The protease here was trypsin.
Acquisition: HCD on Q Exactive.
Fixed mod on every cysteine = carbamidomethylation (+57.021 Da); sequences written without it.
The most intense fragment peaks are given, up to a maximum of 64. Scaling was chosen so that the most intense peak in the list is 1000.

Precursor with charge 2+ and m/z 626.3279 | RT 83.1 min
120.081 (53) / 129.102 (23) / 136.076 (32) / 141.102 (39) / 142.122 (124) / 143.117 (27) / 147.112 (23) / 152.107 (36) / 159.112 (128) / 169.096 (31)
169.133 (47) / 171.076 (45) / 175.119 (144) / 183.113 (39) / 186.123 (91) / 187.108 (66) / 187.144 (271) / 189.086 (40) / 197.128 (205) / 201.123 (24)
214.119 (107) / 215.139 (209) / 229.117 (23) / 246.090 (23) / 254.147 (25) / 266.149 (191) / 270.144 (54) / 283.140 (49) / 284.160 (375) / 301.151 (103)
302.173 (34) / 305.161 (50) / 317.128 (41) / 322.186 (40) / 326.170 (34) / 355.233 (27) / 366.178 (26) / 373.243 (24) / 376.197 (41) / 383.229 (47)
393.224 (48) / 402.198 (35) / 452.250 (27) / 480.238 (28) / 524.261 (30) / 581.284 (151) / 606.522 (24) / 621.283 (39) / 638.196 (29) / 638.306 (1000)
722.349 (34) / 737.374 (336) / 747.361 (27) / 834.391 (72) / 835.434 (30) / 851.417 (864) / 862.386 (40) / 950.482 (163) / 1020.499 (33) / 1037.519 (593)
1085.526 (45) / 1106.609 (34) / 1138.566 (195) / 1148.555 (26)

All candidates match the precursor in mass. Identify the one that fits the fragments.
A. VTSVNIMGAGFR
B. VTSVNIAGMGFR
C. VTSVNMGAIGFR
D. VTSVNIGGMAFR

VTSVNIGGMAFR, option D.

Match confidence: confident, 99%
Annotated peaks: 175.12 is y1; 322.19 is y2; 393.22 is y3; 524.26 is y4; 581.28 is y5; 638.31 is y6; 376.20 is y7^2; 201.12 is b2; 305.16 is y2-NH3; 621.28 is y6-NH3; 183.11 is b2-H2O; 270.14 is b3-H2O; 246.09 is internal-GGM; 283.14 is internal-SVN-H2O; 301.15 is internal-SVN; 317.13 is internal-GGMA; 402.20 is internal-TSVN; 120.08 is immonium F